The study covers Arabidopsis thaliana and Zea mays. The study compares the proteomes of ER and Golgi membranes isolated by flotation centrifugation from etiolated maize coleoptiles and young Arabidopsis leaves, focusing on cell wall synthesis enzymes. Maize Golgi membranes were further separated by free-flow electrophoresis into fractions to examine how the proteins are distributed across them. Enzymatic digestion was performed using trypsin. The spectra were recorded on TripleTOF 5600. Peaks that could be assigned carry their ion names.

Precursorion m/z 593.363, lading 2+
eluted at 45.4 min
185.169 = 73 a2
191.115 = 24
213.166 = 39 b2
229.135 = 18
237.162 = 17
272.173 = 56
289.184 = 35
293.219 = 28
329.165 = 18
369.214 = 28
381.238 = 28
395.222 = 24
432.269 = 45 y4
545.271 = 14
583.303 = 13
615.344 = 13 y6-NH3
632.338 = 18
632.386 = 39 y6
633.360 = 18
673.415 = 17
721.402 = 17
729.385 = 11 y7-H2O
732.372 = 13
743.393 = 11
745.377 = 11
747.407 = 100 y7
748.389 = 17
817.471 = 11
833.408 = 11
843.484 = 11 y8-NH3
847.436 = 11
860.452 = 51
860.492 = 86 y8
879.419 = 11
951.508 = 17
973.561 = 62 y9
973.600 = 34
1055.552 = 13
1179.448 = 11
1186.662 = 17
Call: VIIIDTVLGSR - 0.45 or VIIIDTVIGSR - 0.45
The sequence fits with Ile and with Leu.